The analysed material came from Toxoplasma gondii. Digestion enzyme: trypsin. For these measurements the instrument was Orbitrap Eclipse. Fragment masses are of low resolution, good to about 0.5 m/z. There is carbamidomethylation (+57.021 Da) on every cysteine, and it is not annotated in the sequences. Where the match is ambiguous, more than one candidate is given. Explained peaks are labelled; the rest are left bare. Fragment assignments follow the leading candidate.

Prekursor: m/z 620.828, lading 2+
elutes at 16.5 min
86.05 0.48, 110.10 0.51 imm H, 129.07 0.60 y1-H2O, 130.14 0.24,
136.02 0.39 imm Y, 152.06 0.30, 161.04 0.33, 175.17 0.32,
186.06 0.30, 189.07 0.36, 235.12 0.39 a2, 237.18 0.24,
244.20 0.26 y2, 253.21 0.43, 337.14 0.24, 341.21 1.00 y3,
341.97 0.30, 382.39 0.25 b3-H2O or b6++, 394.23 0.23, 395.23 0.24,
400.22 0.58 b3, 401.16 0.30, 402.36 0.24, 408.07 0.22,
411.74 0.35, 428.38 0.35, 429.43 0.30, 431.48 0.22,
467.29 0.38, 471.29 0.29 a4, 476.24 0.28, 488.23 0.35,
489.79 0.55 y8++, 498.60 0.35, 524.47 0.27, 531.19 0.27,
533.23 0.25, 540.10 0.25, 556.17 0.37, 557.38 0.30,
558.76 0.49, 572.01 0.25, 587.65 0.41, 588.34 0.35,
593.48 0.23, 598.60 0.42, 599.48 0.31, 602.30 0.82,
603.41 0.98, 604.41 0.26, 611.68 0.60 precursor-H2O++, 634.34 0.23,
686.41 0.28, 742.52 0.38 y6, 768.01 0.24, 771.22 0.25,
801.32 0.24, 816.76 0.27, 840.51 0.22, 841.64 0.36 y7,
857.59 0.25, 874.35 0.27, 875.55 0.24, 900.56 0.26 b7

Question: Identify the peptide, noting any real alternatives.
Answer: VYHVTYHPPK (0.98)

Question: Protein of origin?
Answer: Adenylate kinase, putative (TGME49_224900, A0A125YJX9), residues 172 to 181.